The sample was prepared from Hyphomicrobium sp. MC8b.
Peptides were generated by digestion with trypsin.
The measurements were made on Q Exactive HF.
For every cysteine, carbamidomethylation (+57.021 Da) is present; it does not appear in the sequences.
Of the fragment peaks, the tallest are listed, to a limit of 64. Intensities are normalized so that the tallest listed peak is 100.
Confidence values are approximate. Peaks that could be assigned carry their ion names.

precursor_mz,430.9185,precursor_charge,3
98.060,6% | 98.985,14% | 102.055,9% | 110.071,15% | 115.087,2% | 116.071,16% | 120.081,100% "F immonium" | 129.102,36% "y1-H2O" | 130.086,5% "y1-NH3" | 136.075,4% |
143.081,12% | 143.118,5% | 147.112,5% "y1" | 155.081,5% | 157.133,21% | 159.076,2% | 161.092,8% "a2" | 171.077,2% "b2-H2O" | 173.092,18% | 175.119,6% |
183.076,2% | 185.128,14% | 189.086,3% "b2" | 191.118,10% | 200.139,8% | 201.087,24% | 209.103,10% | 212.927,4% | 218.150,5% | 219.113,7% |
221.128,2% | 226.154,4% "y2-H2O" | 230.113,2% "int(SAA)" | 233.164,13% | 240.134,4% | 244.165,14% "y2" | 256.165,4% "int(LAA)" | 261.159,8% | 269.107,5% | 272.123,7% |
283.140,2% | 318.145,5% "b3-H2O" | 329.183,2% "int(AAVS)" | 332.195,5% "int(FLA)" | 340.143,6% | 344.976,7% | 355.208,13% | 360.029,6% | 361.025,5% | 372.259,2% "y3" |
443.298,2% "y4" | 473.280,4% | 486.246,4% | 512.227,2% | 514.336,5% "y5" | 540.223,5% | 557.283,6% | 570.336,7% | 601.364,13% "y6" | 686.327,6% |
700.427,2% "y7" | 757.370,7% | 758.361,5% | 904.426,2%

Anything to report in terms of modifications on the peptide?
No.

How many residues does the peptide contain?
A total of 13 residues.

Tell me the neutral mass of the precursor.
(m/z − 1.00728) × 3 = 1289.734 Da.

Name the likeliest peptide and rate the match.
  STFLAAVSAAKPK: 99%

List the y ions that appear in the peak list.
y1, y2, y3, y4, y5, y6 and y7.

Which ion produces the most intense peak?
The signal at m/z 120.081 is annotated F immonium: the immonium ion of phenylalanine.

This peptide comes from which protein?
GTPase Obg (obg, A0A1I7MTP6, Hyphomicrobium facile), residues 173 to 185.